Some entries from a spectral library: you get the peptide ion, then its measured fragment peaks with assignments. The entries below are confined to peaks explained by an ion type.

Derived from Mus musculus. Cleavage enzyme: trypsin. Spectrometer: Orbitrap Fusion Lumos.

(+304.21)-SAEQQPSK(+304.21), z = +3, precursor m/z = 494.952
305.214 44 tag ion
392.246 59 b1
435.287 20 a2
445.272 14 b2-H2O
451.319 76 y1
463.282 100 b2
538.351 59 y2
564.330 23 a3
592.325 87 b3
635.403 59 y3
720.383 29 b4
Estimated confidence: near certain, 99%

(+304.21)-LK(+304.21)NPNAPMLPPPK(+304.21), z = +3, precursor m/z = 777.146
274.689 13 y2^2
283.138 26 internal PNA
305.214 55 tag ion
323.216 26 y3^2
390.304 13 a1
418.297 22 b1
451.319 68 y1
482.825 22 b3^2
548.371 87 y2
645.424 100 y3
672.416 11 b7^2
737.937 11 b8^2
742.477 73 y4
964.641 13 b3
1175.736 76 b5
1246.773 59 b6
Estimated confidence: near certain, 99%

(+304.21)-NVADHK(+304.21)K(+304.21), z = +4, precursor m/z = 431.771
110.071 80 immonium H
305.214 71 tag ion
391.262 10 a1
419.256 99 b1
451.319 100 y1
490.330 17 a2
518.325 47 b2
589.362 13 b3
704.388 43 b4
883.620 18 y2
1020.679 11 y3
Estimated confidence: near certain, 99%

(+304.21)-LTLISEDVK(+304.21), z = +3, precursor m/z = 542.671
189.086 9 internal SE-CO
199.071 3 internal SE-H2O
201.123 3 internal IS
217.081 14 internal SE
227.066 3 internal ED-H2O
245.076 4 internal ED
305.214 10 tag ion
314.097 3 internal SED-H2O
332.108 16 internal SED
390.303 5 a1
418.297 24 b1
451.319 90 y1
501.334 18 b2-H2O
519.345 59 b2
550.387 31 y2
604.434 13 a3
614.418 21 b3-H2O
632.429 100 b3
665.413 27 y3
717.517 5 a4
745.512 27 b4
776.445 3 y4-H2O
794.455 5 y4
814.534 13 b5-H2O
832.544 8 b5
881.487 11 y5
1076.612 10 b7
Estimated confidence: near certain, 99%